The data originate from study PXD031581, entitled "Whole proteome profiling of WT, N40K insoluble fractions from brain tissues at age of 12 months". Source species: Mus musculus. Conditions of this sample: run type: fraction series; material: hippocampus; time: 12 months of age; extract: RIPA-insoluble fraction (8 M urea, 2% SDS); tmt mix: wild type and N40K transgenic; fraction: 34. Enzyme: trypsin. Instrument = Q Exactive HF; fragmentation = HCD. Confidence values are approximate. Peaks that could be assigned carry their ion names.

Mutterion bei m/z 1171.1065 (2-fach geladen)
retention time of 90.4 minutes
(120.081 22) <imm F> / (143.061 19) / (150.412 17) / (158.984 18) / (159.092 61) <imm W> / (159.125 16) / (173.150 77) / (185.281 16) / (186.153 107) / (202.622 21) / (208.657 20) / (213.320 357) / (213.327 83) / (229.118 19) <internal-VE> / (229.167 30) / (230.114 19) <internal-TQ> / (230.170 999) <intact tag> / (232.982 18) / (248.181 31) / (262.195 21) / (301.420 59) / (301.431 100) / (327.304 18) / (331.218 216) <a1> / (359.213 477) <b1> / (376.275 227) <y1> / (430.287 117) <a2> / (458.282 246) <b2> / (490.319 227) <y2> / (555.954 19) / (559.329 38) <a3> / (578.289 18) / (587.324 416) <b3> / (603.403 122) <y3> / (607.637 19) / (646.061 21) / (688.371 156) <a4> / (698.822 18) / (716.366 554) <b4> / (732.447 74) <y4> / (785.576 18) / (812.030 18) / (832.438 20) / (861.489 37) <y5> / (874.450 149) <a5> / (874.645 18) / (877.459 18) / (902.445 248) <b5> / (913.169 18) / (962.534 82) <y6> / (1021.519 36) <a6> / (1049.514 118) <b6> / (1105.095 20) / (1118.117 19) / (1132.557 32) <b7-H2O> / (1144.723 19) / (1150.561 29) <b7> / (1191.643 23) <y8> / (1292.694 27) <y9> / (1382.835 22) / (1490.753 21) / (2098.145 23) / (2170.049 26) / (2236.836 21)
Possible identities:
1. [TMT6plex]-EVEEWFTTQTEELNK[TMT6plex] (near certain, 99%)
Modified residues: a TMT 6/10/11-plex tag on the N-terminus and a TMT 6/10/11-plex tag on K15 | Error: +4.0 ppm | Explained intensity: 77% | Cleavages seen: 13 of 14 | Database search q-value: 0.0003 | Order not fixed by the main ion series: T8-Q9